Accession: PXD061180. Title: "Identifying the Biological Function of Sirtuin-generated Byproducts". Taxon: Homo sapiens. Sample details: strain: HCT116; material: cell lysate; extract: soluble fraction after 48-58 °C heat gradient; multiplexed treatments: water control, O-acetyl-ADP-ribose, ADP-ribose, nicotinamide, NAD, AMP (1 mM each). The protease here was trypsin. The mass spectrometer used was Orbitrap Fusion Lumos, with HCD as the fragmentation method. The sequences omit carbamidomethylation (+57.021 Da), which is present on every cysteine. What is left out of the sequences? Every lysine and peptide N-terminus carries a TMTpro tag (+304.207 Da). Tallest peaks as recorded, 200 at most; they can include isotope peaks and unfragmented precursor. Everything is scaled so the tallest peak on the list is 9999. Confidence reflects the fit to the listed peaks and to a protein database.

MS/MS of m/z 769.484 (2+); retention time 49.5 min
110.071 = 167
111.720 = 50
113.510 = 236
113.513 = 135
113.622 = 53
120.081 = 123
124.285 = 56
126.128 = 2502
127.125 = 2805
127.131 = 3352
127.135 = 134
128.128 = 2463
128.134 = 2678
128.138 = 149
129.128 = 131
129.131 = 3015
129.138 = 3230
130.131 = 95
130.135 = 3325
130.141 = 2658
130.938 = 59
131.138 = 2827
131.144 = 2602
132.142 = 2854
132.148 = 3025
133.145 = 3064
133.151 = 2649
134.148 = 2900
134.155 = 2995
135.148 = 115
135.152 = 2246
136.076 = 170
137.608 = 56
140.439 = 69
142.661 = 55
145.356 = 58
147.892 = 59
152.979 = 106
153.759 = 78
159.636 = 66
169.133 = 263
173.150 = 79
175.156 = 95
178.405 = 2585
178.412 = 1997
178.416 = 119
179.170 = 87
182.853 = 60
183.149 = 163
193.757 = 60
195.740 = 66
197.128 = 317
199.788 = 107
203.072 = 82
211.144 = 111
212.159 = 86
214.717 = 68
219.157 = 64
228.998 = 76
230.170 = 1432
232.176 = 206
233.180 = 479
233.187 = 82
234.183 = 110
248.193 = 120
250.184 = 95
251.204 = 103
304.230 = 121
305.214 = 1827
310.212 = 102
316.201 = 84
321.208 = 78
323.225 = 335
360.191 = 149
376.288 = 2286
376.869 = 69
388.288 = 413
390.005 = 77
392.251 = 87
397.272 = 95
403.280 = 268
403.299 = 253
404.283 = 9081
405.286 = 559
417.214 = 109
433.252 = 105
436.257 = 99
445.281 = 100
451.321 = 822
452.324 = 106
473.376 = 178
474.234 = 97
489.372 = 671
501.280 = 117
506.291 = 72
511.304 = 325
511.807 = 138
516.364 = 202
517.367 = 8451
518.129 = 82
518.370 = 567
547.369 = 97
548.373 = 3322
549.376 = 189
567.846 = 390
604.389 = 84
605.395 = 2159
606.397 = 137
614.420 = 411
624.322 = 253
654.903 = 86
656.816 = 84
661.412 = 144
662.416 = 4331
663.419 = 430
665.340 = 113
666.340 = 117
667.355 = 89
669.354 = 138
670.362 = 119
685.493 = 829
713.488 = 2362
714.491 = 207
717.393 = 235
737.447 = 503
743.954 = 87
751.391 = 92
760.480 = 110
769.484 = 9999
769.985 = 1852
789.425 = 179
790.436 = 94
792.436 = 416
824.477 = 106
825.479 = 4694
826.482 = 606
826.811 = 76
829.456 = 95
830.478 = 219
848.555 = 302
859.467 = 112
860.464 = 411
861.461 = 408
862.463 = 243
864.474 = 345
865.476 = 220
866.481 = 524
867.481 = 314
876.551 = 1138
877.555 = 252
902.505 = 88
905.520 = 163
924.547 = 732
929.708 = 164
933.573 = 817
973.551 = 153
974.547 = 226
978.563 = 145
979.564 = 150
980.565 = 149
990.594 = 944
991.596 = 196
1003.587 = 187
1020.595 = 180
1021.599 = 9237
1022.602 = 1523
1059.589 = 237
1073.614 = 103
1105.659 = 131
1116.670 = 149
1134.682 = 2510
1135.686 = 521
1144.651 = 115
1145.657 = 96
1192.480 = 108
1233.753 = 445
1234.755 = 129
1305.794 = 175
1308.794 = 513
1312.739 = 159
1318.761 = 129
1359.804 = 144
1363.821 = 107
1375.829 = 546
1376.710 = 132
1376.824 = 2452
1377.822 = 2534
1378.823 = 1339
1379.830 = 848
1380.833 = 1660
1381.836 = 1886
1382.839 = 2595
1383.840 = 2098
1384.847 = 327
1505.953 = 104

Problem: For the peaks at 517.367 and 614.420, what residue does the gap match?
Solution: They sit 97.053 apart, and that matches proline (P) (residue mass 97.053).

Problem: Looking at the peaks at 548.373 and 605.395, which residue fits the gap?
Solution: With a residue mass of 57.021, glycine (G) matches the gap of 57.022.

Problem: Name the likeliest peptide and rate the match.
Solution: {"VLPVYGGPK": 0.99}

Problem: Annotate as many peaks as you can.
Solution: y1 (451.321), y2 (548.373), y3 (605.395), y4 (662.416), y5 (825.479), y6 (924.547), y7 (1021.599), y7++ (511.304), y8 (1134.682), y8++ (567.846), b1 (404.283), b2 (517.367), b3 (614.420), b4 (713.488), b5 (876.551), b6 (933.573), b7 (990.594), a1 (376.288), a2 (489.372), a4 (685.493), a5 (848.555), p-H2O++ (760.480), p++ (769.484), internal-PV-CO (169.133), internal-LP-CO (183.149), internal-PV (197.128), internal-LP (211.144), internal-LPV (310.212), internal-PVY (360.191), internal-PVYG (417.214), internal-PVYGG (474.234), Y immonium (136.076), cleaved tag (305.214), reporter ion (126.128), reporter ion (127.125), reporter ion (127.131), reporter ion (127.135), reporter ion (128.128), reporter ion (128.134), reporter ion (128.138), reporter ion (129.128), reporter ion (129.131), reporter ion (129.138), reporter ion (130.131), reporter ion (130.135), reporter ion (130.141), reporter ion (131.138), reporter ion (131.144), reporter ion (132.142), reporter ion (132.148), reporter ion (133.145), reporter ion (133.151), reporter ion (134.148), reporter ion (134.155), reporter ion (135.148), reporter ion (135.152), b1 iso1 (405.286), y1 iso1 (452.324), y7++ iso1 (511.807), b2 iso1 (518.370), y2 iso1 (549.376), y3 iso1 (606.397), y4 iso1 (663.419), b4 iso1 (714.491), p++ iso1 (769.985), y5 iso1 (826.482), b5 iso1 (877.555), b7 iso1 (991.596), y7 iso1 (1022.602), y8 iso1 (1135.686)

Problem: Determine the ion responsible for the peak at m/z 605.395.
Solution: m/z 605.395, ion y3, the last 3 residues (GPK), charge 1+.

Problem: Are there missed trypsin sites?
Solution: Zero.